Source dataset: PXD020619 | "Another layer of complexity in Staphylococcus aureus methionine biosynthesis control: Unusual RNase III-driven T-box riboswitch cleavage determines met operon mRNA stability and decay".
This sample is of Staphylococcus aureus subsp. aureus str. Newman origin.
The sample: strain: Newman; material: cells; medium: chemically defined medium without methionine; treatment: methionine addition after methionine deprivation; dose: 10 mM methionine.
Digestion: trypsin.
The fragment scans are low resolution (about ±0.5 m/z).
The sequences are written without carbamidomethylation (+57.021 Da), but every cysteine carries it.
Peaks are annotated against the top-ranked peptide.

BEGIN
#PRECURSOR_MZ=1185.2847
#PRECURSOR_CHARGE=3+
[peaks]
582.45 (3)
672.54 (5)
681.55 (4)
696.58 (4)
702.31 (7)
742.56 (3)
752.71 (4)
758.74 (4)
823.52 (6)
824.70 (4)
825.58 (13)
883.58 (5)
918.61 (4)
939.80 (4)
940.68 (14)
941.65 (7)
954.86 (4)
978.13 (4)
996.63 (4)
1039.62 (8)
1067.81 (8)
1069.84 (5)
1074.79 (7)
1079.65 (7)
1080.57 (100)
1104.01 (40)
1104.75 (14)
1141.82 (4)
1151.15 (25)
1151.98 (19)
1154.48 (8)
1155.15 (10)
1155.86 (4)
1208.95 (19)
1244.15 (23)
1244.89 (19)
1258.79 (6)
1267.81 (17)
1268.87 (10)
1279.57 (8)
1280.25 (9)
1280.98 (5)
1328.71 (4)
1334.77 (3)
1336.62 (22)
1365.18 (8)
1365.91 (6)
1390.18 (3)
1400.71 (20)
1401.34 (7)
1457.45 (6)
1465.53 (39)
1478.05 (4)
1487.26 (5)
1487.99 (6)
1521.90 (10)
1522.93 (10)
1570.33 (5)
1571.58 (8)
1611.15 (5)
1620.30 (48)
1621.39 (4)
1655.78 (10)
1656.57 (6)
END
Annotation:
y6	582.45
y7	696.58
y8	825.58
y9	940.68
y10	1039.62
y12	1267.81
y20^2	1069.84
y21^2	1151.15
y22^2	1208.95
y23^2	1244.15
y24^2	1279.57
y25^2	1336.62
y26^2	1400.71
y27^2	1465.53
y28^2	1521.90
y29^2	1571.58
y30^2	1620.30
y30^3	1080.57
y31^2	1655.78
y31^3	1104.01
b8	883.58
b9	996.63
b10	1067.81
y9 13C	941.65
y12 13C	1268.87
Assignment: MIAPVLEELAADYEGK[Label:13C(6)15N(2)]ADILK[Label:13C(6)15N(2)]LDVDENPSTAAK[Label:13C(6)15N(2)]
Probability: 0.99
Modifications: a heavy SILAC label on K16, a heavy SILAC label on K21 and a heavy SILAC label on K33
Monoisotopic mass: 3552.8335 Da
Mass error: -0.4 ppm
Intensity explained: 66%
Bond coverage: 18 of 32
Precursor neutral mass: 3552.832 Da
Residues whose order the peaks leave open: M1-I2, E14-K21, L22-D23, P28-K33